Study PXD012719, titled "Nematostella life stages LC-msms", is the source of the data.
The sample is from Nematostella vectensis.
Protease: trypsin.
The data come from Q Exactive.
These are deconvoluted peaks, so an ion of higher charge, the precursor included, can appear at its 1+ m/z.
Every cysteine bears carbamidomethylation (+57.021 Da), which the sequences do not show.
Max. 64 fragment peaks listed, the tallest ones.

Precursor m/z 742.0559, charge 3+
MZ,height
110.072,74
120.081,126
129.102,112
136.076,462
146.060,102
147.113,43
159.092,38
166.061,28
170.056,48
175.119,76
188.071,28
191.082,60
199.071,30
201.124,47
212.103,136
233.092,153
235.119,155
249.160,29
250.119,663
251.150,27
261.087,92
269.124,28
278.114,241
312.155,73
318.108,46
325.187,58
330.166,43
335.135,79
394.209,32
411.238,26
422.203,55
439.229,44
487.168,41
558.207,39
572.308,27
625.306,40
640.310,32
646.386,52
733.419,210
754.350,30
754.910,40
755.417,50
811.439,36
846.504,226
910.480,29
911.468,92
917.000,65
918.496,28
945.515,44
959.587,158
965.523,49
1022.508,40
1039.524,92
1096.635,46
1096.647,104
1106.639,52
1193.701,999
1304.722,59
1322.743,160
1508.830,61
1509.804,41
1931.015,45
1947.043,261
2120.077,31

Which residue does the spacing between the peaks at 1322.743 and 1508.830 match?
The two peaks differ by 186.087; this matches tryptophan (W), residue mass 186.079.

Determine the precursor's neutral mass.
2223.146 Da, obtained as 3 × (m/z − 1.00728).

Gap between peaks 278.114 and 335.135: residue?
A difference of 57.021 is observed; it matches glycine (G), residue mass 57.021.

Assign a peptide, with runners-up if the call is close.
NYGGPNLWEPHLISTLSGIR
Posterior probability: 99%

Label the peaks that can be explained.
y11 at 1193.701, a2 at 250.119, immonium Y at 136.076, y18 at 1947.043, b2 at 278.114, y8 at 846.504, y7 at 733.419, y12 at 1322.743, y9 at 959.587, int. PH at 235.119, int. PN at 212.103, y10 at 1096.647, b2-NH3 at 261.087, b3 at 335.135, y1 at 175.119, immonium H at 110.072, y16++ at 917.000, y13 at 1508.830, y12-H2O at 1304.722, int. PNL at 325.187, y6 at 646.386, y13++ iso1 at 755.417, int. IS at 201.124, b3-NH3 at 318.108, y17++ at 945.515, y13++ at 754.910, immonium W at 159.092, int. PNLWE at 640.310, int. GPN at 269.124, int. HL at 251.150

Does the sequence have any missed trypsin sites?
None present.

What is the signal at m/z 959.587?
m/z 959.587 represents y9, namely the last 9 residues (LISTLSGIR), charge 1+.

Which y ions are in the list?
y1, y6, y7, y8, y9, y10, y11, y12, y13, y16, y17 and y18.